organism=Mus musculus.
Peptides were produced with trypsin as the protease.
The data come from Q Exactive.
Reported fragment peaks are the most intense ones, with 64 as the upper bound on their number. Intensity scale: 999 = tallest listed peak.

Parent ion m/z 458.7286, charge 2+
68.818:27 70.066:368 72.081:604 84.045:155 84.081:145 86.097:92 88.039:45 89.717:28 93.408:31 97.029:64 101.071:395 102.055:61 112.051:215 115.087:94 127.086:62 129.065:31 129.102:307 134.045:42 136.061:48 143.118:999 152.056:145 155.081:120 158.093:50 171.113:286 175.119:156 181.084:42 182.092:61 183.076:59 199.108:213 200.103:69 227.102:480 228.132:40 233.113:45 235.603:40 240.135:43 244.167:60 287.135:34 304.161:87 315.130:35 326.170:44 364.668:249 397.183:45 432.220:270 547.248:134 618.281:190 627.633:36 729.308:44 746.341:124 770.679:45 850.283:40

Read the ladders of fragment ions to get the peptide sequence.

In neutral form, the 2+ precursor at m/z 458.7286 has a mass of 915.443 Da.

y series, reading in from the C-terminus, initial value water plus a proton (19.018):
y1 175.119: +156.101 = R
y2 304.161: +129.042 = E
y3 432.220: +128.059 = Q
y4 547.248: +115.028 = D
y5 618.281: +71.033 = A
y6 746.341: +128.060 = Q
MH+ exceeds the last y ion by 170.11, corresponding to maybe A + V, or G + L/I; order not shown

Result: {170.11}QADQER, incomplete where a mass is shown.

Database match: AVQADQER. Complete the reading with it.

Gap 170.11 -> AV (170.106)
Peptide mass: 915.441 Da (calculated).

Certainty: secure
Explained peaks: {"175.119": "y1", "304.161": "y2", "432.220": "y3", "547.248": "y4", "618.281": "y5", "746.341": "y6", "171.113": "b2", "158.093": "y1-NH3", "287.135": "y2-NH3", "729.308": "y6-NH3", "364.668": "y6-H2O 2+", "143.118": "a2", "200.103": "internal-QA", "228.132": "internal-VQ", "315.130": "internal-QAD", "72.081": "V immonium", "84.045": "E-H2O immonium", "88.039": "D immonium", "101.071": "Q immonium", "102.055": "E immonium"}